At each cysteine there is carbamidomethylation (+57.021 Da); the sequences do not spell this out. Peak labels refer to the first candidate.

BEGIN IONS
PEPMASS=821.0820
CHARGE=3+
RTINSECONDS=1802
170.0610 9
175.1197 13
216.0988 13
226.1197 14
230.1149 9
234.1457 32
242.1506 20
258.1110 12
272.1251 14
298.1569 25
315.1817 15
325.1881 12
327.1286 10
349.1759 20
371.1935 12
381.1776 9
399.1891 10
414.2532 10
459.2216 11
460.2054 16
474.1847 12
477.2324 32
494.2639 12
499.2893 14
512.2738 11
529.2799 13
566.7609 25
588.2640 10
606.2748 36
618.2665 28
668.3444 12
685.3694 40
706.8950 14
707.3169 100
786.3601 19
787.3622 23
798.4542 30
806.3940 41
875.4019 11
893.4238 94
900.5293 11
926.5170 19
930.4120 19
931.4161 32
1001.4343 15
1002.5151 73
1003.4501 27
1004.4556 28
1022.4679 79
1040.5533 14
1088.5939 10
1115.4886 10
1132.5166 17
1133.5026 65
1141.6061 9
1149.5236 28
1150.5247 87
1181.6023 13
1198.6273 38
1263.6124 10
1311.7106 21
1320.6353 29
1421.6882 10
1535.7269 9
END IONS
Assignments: 234.15 -> y(2) | 349.18 -> y(3) | 477.23 -> y(4) | 606.27 -> y(5) | 707.32 -> y(6) | 806.39 -> y(7) | 893.42 -> y(8) | 1022.47 -> y(9) | 1150.52 -> y(10) | 1263.61 -> y(11) | 1320.64 -> y(12) | 1421.69 -> y(13) | 1535.73 -> y(14) | 315.18 -> b(2) | 414.25 -> b(3) | 529.28 -> b(4) | 685.37 -> b(6) | 798.45 -> b(7) | 926.52 -> b(8) | 1040.55 -> b(9) | 1141.61 -> b(10) | 1198.63 -> b(11) | 1311.71 -> b(12) | 459.22 -> y(4)-H2O | 460.21 -> y(4)-NH3 | 230.11 -> y(4)-H2O++ | 588.26 -> y(5)-H2O | 1004.46 -> y(9)-H2O | 1132.52 -> y(10)-H2O | 1133.50 -> y(10)-NH3 | 566.76 -> y(10)-H2O++ | 298.16 -> b(2)-NH3 | 668.34 -> b(6)-NH3 | 512.27 -> b(9)-NH3++ | 1181.60 -> b(11)-NH3 | 216.10 -> internal NT | 242.15 -> internal IQ | 258.11 -> internal QE | 272.13 -> internal VDG | 371.19 -> internal IQE | 474.18 -> internal TEQD
Best match: WKVDGVIQNTGIQESVTEQDSK
Confidence in the match: 99%
Competing matches: none in contention
Calculated mass: 2460.2132 Da; Precursor mass error: +4.4 ppm; Bonds covered: 18 of 21; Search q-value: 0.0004; Observed mass: 2460.224 Da

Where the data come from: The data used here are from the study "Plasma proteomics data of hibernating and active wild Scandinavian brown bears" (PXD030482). This one is from Ursus arctos arctos. The digestion used trypsin. Note that the data were acquired on Q Exactive HF with HCD fragmentation.